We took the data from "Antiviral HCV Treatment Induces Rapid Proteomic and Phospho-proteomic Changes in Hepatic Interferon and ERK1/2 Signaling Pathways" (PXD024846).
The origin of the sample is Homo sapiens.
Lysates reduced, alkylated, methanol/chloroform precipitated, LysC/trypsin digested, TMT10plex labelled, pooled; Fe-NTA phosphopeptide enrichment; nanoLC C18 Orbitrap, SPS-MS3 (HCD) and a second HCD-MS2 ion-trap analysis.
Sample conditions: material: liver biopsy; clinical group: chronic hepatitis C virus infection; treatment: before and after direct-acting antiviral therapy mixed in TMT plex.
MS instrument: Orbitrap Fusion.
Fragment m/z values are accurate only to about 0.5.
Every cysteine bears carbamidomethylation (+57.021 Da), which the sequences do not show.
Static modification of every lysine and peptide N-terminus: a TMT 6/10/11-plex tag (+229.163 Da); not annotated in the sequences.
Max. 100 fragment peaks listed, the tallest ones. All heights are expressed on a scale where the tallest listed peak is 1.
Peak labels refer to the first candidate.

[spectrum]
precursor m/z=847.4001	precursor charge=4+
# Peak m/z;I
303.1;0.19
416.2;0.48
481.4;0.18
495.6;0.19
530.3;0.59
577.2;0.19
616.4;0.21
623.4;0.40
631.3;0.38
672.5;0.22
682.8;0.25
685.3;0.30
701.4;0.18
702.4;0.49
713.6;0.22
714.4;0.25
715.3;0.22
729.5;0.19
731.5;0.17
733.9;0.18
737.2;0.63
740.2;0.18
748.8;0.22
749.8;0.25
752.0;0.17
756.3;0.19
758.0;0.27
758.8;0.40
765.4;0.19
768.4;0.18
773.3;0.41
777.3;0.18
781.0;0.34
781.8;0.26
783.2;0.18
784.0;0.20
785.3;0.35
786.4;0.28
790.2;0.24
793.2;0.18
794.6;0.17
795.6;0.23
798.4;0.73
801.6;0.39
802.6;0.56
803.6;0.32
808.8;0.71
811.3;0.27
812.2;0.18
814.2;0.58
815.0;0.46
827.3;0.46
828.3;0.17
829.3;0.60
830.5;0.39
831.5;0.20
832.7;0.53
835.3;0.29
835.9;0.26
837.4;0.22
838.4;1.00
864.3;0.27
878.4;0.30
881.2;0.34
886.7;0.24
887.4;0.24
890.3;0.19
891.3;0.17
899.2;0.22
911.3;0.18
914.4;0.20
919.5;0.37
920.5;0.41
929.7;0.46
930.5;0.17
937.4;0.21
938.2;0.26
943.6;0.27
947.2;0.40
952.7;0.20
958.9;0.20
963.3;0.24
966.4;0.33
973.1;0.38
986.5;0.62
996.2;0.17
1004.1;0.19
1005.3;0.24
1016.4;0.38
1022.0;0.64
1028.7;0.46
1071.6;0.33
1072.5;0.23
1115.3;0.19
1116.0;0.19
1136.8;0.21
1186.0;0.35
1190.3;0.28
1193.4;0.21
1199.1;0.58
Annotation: y2 303.1 | y3 416.2 | y4 530.3 | y5 631.3 | y6 702.4 | y7 830.5 | y9 1016.4 | y14²⁺ 765.4 | y16²⁺ 878.4 | y22²⁺ 1199.1 | b3 577.2 | b4 737.2 | b16²⁺ 986.5 | b17²⁺ 1022.0 | b20²⁺ 1186.0 | y6-NH3 685.3 | b17-H3PO4²⁺ 973.1 | y7 13C 831.5
Candidate sequences:
* EAM(+15.99)CPGVS(+79.97)GEDSSLLLATQVEGQATNLQR - 0.65
* EAM(+15.99)CPGVSGEDS(+79.97)SLLLATQVEGQATNLQR - 0.15
* EAM(+15.99)CPGVSGEDSS(+79.97)LLLATQVEGQATNLQR - 0.15
Localization is not certain.
From protein: Junction plakoglobin (JUP, P14923)
Position in protein: 87-115